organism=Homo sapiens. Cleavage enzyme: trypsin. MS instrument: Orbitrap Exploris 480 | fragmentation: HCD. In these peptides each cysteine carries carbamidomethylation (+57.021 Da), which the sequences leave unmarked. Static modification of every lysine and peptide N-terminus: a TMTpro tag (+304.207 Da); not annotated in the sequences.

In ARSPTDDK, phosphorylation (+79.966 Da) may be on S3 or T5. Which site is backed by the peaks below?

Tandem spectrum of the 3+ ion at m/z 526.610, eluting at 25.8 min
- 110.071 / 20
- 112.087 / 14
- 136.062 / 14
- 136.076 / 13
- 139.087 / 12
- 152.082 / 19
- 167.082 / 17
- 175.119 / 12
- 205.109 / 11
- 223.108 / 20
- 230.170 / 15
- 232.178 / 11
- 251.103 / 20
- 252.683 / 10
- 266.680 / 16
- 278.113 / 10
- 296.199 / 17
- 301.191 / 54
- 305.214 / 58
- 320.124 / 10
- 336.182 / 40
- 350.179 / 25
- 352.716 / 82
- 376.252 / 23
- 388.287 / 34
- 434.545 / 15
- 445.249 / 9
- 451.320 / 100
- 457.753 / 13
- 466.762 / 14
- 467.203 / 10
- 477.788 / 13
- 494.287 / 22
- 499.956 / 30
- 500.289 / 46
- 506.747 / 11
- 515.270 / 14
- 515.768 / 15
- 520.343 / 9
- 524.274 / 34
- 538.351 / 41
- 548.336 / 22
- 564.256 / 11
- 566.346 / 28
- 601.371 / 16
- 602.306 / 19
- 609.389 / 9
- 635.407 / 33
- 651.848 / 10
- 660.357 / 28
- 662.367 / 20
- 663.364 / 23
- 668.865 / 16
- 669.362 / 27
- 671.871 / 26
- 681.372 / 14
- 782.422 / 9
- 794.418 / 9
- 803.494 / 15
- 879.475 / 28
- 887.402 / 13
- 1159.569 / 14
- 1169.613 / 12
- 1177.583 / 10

The modification is located at S3, i.e. ARS[Phospho]PTDDK. The evidence from b3^2 at 350.179, y4 at 782.422 and y5 at 879.475 fits S3 and not T5.

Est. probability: 99%
Peak assignments:
- imm(R-17), 112.087
- b2^2, 266.680
- b3-98^2, 301.191
- whole tag, 305.214
- b3^2, 350.179
- b1, 376.252
- y1, 451.320
- b6-98^2, 457.753
- b6^2, 506.747
- b7-98^2, 515.270
- b7-98^2 M+1, 515.768
- y2-18, 548.336
- b7^2, 564.256
- y2, 566.346
- b3-98, 601.371
- y3-18, 663.364
- y3, 681.372
- y4, 782.422
- y5, 879.475